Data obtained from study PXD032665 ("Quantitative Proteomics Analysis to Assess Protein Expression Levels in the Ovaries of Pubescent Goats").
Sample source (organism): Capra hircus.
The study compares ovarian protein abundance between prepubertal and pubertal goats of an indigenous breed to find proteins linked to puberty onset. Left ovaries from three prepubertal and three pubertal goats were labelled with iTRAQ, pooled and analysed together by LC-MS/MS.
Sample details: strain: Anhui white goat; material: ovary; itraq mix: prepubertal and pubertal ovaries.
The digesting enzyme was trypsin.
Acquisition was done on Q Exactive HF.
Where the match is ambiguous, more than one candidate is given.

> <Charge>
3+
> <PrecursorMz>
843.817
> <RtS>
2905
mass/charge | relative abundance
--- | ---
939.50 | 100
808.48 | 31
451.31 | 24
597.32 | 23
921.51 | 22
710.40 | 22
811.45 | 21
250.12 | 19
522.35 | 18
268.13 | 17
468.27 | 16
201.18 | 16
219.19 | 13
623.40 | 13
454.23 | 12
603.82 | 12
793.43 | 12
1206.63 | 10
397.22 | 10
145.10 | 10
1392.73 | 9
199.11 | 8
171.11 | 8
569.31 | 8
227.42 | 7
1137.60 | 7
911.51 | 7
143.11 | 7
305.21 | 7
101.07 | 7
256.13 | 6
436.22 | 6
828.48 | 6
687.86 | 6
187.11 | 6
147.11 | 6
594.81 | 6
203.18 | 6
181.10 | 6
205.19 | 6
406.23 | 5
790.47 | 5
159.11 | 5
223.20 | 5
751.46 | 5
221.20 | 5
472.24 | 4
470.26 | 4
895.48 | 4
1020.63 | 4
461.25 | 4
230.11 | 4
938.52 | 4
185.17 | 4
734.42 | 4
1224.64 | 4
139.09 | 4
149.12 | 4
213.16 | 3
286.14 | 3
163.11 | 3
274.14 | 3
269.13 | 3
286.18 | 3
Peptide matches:
#1 (itraq8)-YELTQPTSVSVVLGQTAK(itraq8) (99%)
Calculated monoisotopic mass: 2528.4311 Da | Bond coverage: 13 of 17 | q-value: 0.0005 | Precursor neutral mass: 2528.429 Da | Cleavage: one end was not made by the enzyme | Order taken from the database: P6-T7, V9-V11, V12-L13
Identified fragments:
- b5, 939.50
- y5, 808.48
- y1, 451.31
- b2, 597.32
- b3, 710.40
- b4, 811.45
- y2, 522.35
- internal PTS-H2O, 268.13
- b1, 468.27
- y3, 623.40
- b4-H2O, 793.43
- b8-H2O, 1206.63
- b10-H2O, 1392.73
- internal PT, 199.11
- internal LG, 171.11
- a2, 569.31
- b7, 1137.60
- a5, 911.51
- tag ion, 305.21
- Q immonium, 101.07
- internal SV, 187.11
- internal PT-H2O, 181.10
- y5-H2O, 790.47
- internal SV-CO, 159.11
- y4, 751.46
- y7, 1020.63
- internal TQ, 230.11
- internal VL-CO, 185.17
- b8, 1224.64
- internal VL, 213.16
- internal PTS, 286.14
- internal VSV, 286.18